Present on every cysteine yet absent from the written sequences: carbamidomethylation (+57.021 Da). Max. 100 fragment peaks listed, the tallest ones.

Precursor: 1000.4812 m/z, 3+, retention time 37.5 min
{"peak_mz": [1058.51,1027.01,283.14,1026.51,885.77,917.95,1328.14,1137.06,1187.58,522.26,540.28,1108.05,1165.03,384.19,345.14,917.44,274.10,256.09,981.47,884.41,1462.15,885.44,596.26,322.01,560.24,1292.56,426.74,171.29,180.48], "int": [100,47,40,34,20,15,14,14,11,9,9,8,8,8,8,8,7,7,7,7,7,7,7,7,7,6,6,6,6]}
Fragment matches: b3-H2O at 256.09, b3 at 274.10, internal PGQ at 283.14, b4 at 345.14, internal PGQT at 384.19, internal PGQTGV at 540.28, internal PGQPTD at 596.26, b10 at 884.41, y16-CH4SO²⁺ at 885.44, y16²⁺ at 917.44, y16²⁺ 13C at 917.95, y28³⁺ at 981.47, y19-CH4SO²⁺ at 1026.51, y19-CH4SO²⁺ 13C at 1027.01, y19²⁺ at 1058.51, y20²⁺ at 1108.05, y25²⁺ at 1328.14
Best candidate: GTDAPGQTGVPGQPTDAELAEM(ox)SREELVK
Chance of being right: 60%
Other possibilities: nothing close
Measured neutral mass: 2998.422 Da

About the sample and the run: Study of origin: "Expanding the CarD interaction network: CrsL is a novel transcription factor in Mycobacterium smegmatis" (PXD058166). The biological material was derived from Mycolicibacterium smegmatis. Recorded for this sample: material: cells; genotype: wild type (untagged); time: stationary phase (24 h); medium: Middlebrook 7H9 with 0.2% glycerol and 0.05% Tween 80; extract: anti-FLAG immunoprecipitation eluate. Enzyme used for proteolysis: trypsin. Instrument: Orbitrap Fusion Lumos; fragmentation: HCD.